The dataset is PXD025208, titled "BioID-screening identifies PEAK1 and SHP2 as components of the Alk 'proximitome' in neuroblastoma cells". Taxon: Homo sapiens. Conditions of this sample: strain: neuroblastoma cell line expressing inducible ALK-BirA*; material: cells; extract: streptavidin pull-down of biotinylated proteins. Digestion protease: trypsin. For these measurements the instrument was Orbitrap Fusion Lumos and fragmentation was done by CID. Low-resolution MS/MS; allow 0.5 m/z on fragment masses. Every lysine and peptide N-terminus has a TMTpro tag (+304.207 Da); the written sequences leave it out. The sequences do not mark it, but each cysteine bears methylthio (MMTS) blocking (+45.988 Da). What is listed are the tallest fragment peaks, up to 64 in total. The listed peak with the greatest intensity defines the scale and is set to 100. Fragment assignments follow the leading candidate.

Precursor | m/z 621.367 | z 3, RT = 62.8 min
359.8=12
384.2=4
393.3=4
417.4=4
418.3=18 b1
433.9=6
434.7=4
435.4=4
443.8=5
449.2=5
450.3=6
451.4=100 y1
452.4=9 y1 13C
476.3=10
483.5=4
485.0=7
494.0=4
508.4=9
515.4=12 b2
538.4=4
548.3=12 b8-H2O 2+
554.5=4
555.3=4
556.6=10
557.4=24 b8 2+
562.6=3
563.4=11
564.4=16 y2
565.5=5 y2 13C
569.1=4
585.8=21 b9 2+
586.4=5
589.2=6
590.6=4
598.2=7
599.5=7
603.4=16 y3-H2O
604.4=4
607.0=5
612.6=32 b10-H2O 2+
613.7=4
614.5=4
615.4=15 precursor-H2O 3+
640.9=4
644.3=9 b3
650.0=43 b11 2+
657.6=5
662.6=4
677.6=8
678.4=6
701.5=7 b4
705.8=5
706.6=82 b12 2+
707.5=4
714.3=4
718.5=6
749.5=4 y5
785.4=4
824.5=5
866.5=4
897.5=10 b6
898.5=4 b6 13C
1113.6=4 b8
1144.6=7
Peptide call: LPEGPVSEGAGLK [firm, 99%]
Molecular formula: C71[13C]14H142N16[15N]4O25; Calculated monoisotopic mass: 1861.0806 Da; Intensity explained: 65%; Backbone bonds with an ion: 9 of 12; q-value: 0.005; Protein match: Protein AHNAK2 (AHNAK2, Q8IVF2); Protein positions: 1561-1573; Neutral mass: 1861.079 Da; Order not shown by the fragments: P5-V6, S7-E8, A10-G11